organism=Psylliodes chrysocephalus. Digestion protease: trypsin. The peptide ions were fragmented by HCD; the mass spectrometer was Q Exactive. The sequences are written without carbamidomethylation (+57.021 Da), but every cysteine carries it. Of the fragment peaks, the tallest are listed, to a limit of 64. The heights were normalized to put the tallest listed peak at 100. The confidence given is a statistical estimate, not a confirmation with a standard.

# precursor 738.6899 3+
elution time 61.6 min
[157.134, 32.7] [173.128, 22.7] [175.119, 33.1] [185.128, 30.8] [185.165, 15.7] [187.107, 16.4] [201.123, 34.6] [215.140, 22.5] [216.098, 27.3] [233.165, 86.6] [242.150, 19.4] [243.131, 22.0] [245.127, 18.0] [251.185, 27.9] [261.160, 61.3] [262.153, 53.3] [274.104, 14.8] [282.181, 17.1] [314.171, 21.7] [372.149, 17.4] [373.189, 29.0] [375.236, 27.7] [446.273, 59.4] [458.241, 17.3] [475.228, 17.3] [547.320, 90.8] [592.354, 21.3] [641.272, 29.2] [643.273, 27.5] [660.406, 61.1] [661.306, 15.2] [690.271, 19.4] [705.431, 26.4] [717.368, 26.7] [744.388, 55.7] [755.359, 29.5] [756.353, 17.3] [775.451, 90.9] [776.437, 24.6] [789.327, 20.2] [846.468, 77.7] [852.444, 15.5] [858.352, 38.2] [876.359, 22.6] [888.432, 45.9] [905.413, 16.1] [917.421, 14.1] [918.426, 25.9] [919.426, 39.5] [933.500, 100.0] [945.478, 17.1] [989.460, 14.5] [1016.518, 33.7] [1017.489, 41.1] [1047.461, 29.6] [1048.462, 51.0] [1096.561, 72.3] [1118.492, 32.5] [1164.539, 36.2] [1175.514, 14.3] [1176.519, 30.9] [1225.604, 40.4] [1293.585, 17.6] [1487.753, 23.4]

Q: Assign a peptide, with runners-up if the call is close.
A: SSGSAGGADVSIEYSADLTALSR
Match probability: 99%

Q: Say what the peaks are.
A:
933.500 → y9
547.320 → y5
846.468 → y8
1096.561 → y10
660.406 → y6
446.273 → y4
262.153 → y2
1225.604 → y11
858.352 → b11-H2O
175.119 → y1
1118.492 → b13
375.236 → y3
216.098 → internal GSA
876.359 → b11
789.327 → b10
690.271 → b9
245.127 → y2-NH3
372.149 → b5-H2O
458.241 → y9-H2O 2+
274.104 → internal SAD
989.460 → b12